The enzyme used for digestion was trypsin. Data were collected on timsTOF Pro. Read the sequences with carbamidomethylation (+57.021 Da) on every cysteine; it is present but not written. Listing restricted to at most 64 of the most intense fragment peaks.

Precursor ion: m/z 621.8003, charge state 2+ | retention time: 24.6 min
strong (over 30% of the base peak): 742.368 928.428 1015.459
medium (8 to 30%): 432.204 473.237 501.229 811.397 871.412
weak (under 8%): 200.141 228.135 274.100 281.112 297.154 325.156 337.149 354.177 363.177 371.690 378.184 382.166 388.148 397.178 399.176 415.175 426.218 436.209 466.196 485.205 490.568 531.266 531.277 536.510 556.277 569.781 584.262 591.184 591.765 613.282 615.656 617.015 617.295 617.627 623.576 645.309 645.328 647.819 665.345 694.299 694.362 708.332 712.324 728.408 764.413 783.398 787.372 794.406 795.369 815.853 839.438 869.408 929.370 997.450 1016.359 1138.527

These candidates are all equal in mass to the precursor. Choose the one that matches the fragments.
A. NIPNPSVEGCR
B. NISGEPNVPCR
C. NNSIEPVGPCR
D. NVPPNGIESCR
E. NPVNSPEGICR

Answer: B (NISGEPNVPCR). Tally of matched b and y ions: 2 for A, 13 for B, 2 for C, 0 for D and 1 for E.

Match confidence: very high
Assignments:
432.204 y3
531.266 y4
645.309 y5
742.368 y6
371.690 y6++
871.412 y7
436.209 y7++
928.428 y8
1015.459 y9
228.135 b2
501.229 b5
712.324 b7
811.397 b8
415.175 y3-NH3
363.177 y6-NH3++
997.450 y9-H2O
297.154 b3-H2O
354.177 b4-H2O
200.141 a2
473.237 a5
783.398 a8
613.282 precursor-NH3++